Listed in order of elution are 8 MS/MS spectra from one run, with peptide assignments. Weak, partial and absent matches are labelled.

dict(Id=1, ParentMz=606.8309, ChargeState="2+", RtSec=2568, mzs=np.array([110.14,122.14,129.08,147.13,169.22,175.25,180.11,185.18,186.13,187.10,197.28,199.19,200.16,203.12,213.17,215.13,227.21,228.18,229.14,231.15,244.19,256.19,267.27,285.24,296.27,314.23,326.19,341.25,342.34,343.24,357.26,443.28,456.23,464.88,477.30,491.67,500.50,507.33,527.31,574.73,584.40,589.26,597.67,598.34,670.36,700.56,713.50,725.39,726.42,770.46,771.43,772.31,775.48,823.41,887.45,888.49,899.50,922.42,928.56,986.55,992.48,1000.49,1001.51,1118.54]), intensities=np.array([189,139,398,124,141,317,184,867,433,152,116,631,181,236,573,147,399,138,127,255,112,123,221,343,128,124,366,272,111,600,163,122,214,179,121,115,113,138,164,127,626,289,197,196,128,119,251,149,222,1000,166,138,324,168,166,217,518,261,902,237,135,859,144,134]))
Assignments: 175.25 y1 +R; 343.24 y3 +PA; 456.23 y4 +I; 527.31 y5 +A; 584.40 y6 +G; 713.50 y7 +E; 357.26 y7 2+; 770.46 y8 +G; 899.50 y9 +Q(+0.98); 1000.49 y10 +T; 213.17 b2 +VL; 314.23 b3 +T; 443.28 b4 +Q(+0.98); 326.19 y3-NH3; 296.27 b3-H2O; 185.18 a2; 771.43 y8 isotope; 1001.51 y10 isotope
Best candidate: VLTQ(+0.98)GEGAIPAR
Confidence in the match: probable, 95%
PTMs: deamidation on Q4; Molecular formula: C52H89N15O18; Theoretical neutral mass: 1211.6510 Da

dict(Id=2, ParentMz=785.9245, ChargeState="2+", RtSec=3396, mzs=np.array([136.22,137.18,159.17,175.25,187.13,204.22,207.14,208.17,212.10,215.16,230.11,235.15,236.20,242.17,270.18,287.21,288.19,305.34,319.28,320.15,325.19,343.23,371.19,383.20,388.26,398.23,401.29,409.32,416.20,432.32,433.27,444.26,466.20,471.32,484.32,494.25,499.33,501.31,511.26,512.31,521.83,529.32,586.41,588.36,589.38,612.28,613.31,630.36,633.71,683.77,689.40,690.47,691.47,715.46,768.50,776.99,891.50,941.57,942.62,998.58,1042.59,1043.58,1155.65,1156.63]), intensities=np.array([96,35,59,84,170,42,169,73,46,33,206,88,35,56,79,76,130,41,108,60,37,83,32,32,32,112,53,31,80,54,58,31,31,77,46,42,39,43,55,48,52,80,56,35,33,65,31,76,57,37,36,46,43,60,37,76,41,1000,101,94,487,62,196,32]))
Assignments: 175.25 y1 +R; 401.29 y3 +LL; 586.41 y4 +K(+57.02); 715.46 y5 +E; 941.57 y7 +PE; 471.32 y7 2+; 1042.59 y8 +T; 521.83 y8 2+; 1155.65 y9 +L; 187.13 b2 +GE; 416.20 b4 +TQ; 529.32 b5 +L; 630.36 b6 +T; 398.23 b4-H2O; 511.26 b5-H2O; 612.28 b6-H2O; 159.17 a2; 388.26 a4; 501.31 a5; 288.19 b3 or y2; 776.99 prec-H2O 2+; 942.62 y7 isotope; 1043.58 y8 isotope; 1156.63 y9 isotope
Best candidate: GETQLTPEEK(+57.02)LLR
Confidence in the match: likely, 75%

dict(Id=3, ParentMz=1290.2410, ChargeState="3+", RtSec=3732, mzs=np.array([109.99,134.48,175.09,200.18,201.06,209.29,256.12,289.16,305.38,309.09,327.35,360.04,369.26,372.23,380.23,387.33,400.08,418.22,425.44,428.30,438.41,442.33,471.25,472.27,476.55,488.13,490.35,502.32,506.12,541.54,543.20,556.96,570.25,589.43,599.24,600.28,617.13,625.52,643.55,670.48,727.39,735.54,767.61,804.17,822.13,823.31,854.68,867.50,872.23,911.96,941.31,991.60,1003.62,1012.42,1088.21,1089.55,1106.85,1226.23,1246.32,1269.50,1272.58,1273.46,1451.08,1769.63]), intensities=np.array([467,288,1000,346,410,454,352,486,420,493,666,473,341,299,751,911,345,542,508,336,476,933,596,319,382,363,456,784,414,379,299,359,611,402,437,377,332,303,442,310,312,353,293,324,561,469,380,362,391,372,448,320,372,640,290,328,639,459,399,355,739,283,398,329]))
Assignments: 305.38 y3 +ASK; 442.33 y4 +H; 201.06 b2 +EA; 418.22 b4 +GC(+57.02); 617.13 b6 +AQ; 991.60 b9 +LFN; 109.99 H immonium
Best candidate: EAGC(+57.02)AQLFNSPVSHIHHDDNGVTIETSEGC(+57.02)YHASK isolated at M+1
Confidence in the match: probable, 85%
PTMs: carbamidomethylation on C4 and carbamidomethylation on C30; Molecular formula: C162H243N49O58S2; Theoretical neutral mass: 3866.7013 Da

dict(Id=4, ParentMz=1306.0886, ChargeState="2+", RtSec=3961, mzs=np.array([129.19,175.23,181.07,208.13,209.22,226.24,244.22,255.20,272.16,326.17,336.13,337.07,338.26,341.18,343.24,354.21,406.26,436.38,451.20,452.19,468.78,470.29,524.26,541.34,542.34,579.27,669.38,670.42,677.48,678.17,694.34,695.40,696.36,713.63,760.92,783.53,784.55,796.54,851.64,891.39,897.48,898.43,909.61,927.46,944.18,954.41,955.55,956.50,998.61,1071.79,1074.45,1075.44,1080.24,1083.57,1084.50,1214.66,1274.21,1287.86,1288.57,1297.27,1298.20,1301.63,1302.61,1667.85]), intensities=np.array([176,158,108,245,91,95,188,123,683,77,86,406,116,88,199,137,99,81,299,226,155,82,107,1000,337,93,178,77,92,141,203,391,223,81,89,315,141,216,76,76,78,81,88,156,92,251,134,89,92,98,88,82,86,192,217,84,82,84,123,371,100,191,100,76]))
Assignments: 175.23 y1 +R; 272.16 y2 +P; 343.24 y3 +A; 541.34 y5 +PT; 669.38 y6 +Q; 783.53 y7 +N; 897.48 y8 +N; 954.41 y9 +G; 1083.57 y10 +E; 1214.66 y11 +M; 1301.63 y12 +S; 1071.79 y19 2+; 226.24 b2 +QP; 354.21 b3 +Q; 255.20 y2-NH3; 524.26 y5-NH3; 998.61 y18-H2O 2+; 208.13 b2-H2O; 336.13 b3-H2O; 337.07 b3-NH3; 451.20 b4-H2O; 579.27 b5-H2O; 694.34 b6-H2O; 695.40 b6-NH3; 927.46 b8-NH3; 1074.45 b9-NH3; 542.34 y5 isotope; 670.42 y6 isotope; 696.36 b6-NH3 isotope; 784.55 y7 isotope; 955.55 y9 isotope; 1302.61 y12 isotope
Best candidate: QPQDKDTMFAFSMEGNNQPTAPR isolated at M+1
Confidence in the match: confident, 98%
PTMs: none; Molecular formula: C110H168N32O38S2; Theoretical neutral mass: 2609.1639 Da

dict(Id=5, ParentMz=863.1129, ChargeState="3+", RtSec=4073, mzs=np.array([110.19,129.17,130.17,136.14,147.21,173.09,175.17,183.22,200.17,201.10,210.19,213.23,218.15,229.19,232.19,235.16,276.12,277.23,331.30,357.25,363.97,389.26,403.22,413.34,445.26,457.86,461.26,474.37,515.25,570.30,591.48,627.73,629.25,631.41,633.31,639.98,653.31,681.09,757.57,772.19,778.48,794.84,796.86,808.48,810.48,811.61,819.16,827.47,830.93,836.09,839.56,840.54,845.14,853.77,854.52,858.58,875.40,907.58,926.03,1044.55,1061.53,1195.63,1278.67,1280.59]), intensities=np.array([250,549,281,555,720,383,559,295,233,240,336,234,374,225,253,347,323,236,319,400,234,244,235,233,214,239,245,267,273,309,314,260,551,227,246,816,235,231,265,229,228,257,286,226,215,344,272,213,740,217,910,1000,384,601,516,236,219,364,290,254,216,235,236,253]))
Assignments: 147.21 y1 +K; 218.15 y2 +A; 331.30 y3 +L; 907.58 y8; 1044.55 y9 +H; 1278.67 y11 +PH; 639.98 y11 2+; 629.25 b7; 363.97 b8 2+ +P; 839.56 b9 +I; 1195.63 b13; 772.19 b16 2+ +IPH; 515.25 b16 3+; 840.54 b17 2+ +H; 200.17 y2-H2O; 201.10 y2-NH3; 129.17 a1 or y1-H2O; 110.19 H immonium; 136.14 Y immonium
Best candidate: RGASAGEPIPMAGIPHHAVENYLAK isolated at M+1
Confidence in the match: confident, 99%
PTMs: none; Molecular formula: C114H180N34O33S; Theoretical neutral mass: 2585.3173 Da

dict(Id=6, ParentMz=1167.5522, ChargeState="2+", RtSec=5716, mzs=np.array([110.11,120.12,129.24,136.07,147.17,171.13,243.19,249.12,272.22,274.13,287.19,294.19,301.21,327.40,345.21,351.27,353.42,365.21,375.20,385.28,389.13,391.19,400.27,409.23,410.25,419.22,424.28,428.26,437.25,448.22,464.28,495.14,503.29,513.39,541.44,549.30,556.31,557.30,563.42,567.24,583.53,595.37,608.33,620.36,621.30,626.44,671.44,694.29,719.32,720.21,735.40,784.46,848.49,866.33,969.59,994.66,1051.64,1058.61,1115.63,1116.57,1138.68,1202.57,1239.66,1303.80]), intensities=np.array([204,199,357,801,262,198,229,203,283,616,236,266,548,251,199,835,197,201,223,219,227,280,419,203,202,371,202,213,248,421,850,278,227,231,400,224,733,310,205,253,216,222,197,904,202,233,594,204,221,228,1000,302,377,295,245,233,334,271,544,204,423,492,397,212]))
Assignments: 147.17 y1 +K; 294.19 y2 +M(+15.99); 351.27 y3 +G; 464.28 y4 +L; 563.42 y5 +V; 620.36 y6 +G; 735.40 y7 +D; 848.49 y8 +I; 1058.61 y10 +PL; 1115.63 y11 +G; 1202.57 y12 +S; 1303.80 y13 +T; 274.13 b3 +GDT; 437.25 b4 +Y; 419.22 b4-H2O; 719.32 b7-H2O; 720.21 b7-NH3; 866.33 b8-H2O; 409.23 a4; 120.12 F immonium; 136.07 Y immonium; 621.30 y6 isotope; 1116.57 y11 isotope
Best candidate: GDTYN(+0.98)GQFFTSGPLIDGVLGM(+15.99)K
Confidence in the match: likely, 70%
Runners-up: GDTYNGQ(+0.98)FFTSGPLIDGVLGM(+15.99)K (unlikely, 30%)

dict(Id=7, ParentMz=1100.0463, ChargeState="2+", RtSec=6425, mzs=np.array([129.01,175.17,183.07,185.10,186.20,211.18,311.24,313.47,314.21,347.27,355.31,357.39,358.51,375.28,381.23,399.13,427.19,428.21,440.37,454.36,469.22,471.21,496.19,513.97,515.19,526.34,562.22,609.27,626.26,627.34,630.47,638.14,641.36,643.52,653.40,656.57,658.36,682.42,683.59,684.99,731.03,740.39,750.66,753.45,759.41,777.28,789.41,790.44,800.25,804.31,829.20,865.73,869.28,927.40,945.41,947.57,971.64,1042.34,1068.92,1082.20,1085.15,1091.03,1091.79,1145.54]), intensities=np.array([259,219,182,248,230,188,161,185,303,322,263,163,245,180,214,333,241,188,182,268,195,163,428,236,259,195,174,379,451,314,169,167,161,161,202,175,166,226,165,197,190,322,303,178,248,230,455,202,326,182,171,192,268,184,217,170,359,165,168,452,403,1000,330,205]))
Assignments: none
Best candidate: unassigned

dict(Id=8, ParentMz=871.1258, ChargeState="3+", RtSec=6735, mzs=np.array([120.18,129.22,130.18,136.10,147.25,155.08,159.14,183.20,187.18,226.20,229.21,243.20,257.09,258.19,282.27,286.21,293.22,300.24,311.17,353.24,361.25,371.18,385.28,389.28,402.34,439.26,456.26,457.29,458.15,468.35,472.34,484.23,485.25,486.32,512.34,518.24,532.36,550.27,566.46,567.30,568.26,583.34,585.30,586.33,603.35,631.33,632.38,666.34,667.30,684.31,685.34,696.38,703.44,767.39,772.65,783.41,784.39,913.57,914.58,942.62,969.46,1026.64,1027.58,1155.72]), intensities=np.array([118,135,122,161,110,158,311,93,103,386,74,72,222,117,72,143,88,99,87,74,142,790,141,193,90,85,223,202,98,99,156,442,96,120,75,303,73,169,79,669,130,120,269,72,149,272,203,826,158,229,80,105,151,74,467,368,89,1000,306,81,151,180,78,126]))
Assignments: 147.25 y1 +K; 402.34 y4 +ALA; 632.38 y6 +TE; 703.44 y7 +A; 913.57 y9 +PL; 1026.64 y10 +L; 1155.72 y11 +E; 772.65 y15 2+; 257.09 b2 +(+26.02)-DD; 371.18 b3 +N; 484.23 b4 +I; 585.30 b5 +T; 684.31 b6 +V; 783.41 b7 +V; 969.46 b8 +W; 385.28 y4-NH3; 353.24 b3-H2O; 567.30 b5-H2O; 666.34 b6-H2O; 229.21 a2; 456.26 a4; 136.10 Y immonium; 159.14 W immonium; 485.25 b4 isotope; 586.33 b5 isotope; 685.34 b6 isotope; 784.39 b7 isotope; 914.58 y9 isotope; 1027.58 y10 isotope
Best candidate: (+26.02)-DDNITVVWVPGAYELPLATEALAK
Confidence in the match: probable, 90%
PTMs: an acetaldehyde adduct on the N-terminus; Theoretical neutral mass: 2610.3581 Da

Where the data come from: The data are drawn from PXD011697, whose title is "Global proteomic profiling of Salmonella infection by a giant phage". Conditions of this sample: organism: Salmonella enterica serovar Typhimurium; material: cells; medium: M9CA medium with glucose. Enzymatic digestion was performed using trypsin. Acquired on Orbitrap Fusion Lumos. The fragment scans are low resolution (about ±0.5 m/z).